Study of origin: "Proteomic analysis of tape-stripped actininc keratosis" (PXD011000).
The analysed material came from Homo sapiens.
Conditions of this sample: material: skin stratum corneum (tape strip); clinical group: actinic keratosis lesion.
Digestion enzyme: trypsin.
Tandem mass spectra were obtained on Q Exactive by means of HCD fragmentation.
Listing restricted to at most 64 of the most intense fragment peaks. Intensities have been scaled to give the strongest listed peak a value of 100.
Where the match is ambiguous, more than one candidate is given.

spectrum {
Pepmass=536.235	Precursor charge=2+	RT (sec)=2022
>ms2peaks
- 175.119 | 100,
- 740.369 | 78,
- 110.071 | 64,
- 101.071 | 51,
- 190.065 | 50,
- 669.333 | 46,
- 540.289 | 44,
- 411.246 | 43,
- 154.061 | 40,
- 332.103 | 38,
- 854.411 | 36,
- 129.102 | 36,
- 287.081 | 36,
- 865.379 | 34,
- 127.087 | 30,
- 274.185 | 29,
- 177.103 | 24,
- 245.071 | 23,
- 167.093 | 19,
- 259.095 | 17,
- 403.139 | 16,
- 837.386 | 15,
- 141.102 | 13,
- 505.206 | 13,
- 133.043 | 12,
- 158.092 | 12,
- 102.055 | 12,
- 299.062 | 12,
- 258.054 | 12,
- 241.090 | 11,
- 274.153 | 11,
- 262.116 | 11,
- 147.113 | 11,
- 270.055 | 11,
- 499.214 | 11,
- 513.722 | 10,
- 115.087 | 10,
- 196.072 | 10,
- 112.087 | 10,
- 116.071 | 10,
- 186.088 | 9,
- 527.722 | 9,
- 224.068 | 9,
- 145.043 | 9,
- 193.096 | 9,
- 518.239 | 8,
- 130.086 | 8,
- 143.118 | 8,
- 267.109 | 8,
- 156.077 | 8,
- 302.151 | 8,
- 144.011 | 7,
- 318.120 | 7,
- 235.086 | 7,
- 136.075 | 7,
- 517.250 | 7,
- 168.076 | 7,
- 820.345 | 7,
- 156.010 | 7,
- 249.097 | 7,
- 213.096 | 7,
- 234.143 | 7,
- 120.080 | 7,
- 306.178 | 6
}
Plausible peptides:
  [Carbamidomethyl]-C[Carbamidomethyl]NAEEHVR: probable
Modified residues: carbamidomethylation on the N-terminus and carbamidomethylation on C1
Calculated monoisotopic mass: 1070.4563 Da
Explained intensity: 52%
Bonds covered: 7 of 7
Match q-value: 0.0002
From protein: Lysosome-associated membrane glycoprotein 1 (LAMP1, P11279)
Taxon: Homo sapiens
Peak assignments:
* 175.12 = y1
* 740.37 = y6
* 110.07 = imm H
* 190.07 = a1
* 669.33 = y5
* 540.29 = y4
* 411.25 = y3
* 332.10 = b2
* 854.41 = y7
* 274.19 = y2
* 259.10 = int. EE
* 403.14 = b3
* 837.39 = y7-NH3
* 133.04 = imm C(cam)
* 158.09 = y1-NH3
* 102.06 = imm E
* 112.09 = imm R-NH3
* 186.09 = int. NA
* 527.72 = precursor-NH3²⁺
* 267.11 = int. EH
* 249.10 = int. EH-H2O